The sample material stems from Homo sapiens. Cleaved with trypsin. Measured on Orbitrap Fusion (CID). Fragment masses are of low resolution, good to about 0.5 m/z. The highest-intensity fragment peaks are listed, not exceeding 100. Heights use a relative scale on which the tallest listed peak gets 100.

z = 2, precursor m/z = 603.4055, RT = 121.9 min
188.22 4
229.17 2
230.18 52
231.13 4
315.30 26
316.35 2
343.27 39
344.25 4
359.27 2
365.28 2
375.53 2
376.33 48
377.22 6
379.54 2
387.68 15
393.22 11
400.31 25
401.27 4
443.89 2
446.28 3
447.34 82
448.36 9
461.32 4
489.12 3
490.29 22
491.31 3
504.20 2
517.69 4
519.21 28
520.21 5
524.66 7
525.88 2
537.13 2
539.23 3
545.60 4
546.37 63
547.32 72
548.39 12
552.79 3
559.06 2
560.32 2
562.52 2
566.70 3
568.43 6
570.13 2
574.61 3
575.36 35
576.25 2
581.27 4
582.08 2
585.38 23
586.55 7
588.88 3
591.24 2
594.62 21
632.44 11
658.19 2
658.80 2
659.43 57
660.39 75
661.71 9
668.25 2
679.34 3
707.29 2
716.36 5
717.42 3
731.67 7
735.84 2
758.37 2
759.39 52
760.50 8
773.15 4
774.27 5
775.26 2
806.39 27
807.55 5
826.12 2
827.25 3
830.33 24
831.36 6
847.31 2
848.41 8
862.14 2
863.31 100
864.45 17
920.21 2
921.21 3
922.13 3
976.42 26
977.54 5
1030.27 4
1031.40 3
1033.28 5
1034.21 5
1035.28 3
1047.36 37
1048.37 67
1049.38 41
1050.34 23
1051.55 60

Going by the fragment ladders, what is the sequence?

The precursor sits at m/z 603.4055 with charge 2+, so the neutral mass is 1204.796 Da.

With water plus a proton (19.018) as the starting point, the y ladder from the C-terminus reads:
y1 376.33: +357.31 = K(+229.16)
y2 447.34: +71.01 = A
y3 546.37: +99.03 = V
y4 659.43: +113.06 = L/I
y5 806.39: +146.96 = F
y6 863.31: +56.92 = G
Subtract the last y ion from the whole peptide (MH+): 342.49 = L/I with the terminal +229.16

b series read N-terminus first; origin at a proton (1.007):
b1 343.27: +342.26 = L/I with the terminal +229.16
b2 400.31: +57.04 = G
b3 547.32: +147.01 = F
b4 660.39: +113.07 = L/I
b5 759.39: +99.00 = V
b6 830.33: +70.94 = A
From the final b ion to the whole peptide (MH+ minus water): 357.46 = K(+229.16)

Peptide match (+229.16)-LGFLVAK(+229.16); calc. mass 1204.795 Da. The masses do not tell L from I, so that choice is not read from the ladders.

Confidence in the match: near certain, 99%
Peak assignments: a1 = 315.30, b1 = 343.27, y1-NH3 = 359.27, y1 = 376.33, y1 isotope = 377.22, b2 = 400.31, b2 isotope = 401.27, y2 = 447.34, y2 isotope = 448.36, a3 = 519.21, y3 = 546.37, b3 = 547.32, b3 isotope = 548.39, p-H2O++ = 594.62, a4 = 632.44, y4 = 659.43, b4 = 660.39, b5 = 759.39, b5 isotope = 760.50, y5 = 806.39, y5 isotope = 807.55, b6 = 830.33, b6 isotope = 831.36, y6 = 863.31, y6 isotope = 864.45